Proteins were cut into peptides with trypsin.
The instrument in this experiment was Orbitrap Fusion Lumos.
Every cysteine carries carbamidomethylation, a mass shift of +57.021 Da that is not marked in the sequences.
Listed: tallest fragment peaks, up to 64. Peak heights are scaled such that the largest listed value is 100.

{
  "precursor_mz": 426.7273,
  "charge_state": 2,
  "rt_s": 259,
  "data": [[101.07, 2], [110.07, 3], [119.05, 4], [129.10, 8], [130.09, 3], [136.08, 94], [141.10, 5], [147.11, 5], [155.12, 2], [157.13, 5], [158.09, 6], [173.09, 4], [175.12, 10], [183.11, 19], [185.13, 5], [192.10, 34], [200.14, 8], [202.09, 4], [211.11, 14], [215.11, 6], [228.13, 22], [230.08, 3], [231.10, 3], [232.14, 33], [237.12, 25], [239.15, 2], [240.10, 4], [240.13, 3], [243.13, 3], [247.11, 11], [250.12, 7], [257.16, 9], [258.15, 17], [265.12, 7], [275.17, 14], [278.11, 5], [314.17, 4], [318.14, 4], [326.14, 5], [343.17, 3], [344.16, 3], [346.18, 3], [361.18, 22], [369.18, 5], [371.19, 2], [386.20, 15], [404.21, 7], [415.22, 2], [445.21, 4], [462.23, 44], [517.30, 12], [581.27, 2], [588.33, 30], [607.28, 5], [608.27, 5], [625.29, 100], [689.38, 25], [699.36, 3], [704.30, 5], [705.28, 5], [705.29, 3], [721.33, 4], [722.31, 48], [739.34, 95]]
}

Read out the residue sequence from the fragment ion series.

Neutral precursor mass: 851.440 Da, from m/z 426.7273 at charge 2+.

From the C-terminus, the y series, with water plus one proton (19.018) as its origin:
y1 147.11: +128.09 = K
y2 275.17: +128.06 = Q
y3 404.21: +129.04 = E
y4 517.30: +113.09 = L/I
y5 588.33: +71.03 = A
y6 689.38: +101.05 = T
Intact peptide (MH+) less the final y ion: 163.07 = Y

YTALEQK matches; calculated mass 851.439 Da. These steps cannot tell L from I.

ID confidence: very strong
What each peak is:
101.07 immonium Q
129.10 y1-H2O
130.09 y1-NH3
136.08 immonium Y
147.11 y1
237.12 a2
247.11 b2-H2O
257.16 y2-H2O
258.15 y2-NH3
265.12 b2
275.17 y2
314.17 int. ALE
318.14 b3-H2O
371.19 int. LEQ
386.20 y3-H2O
404.21 y3
415.22 int. TALE
517.30 y4
588.33 y5
689.38 y6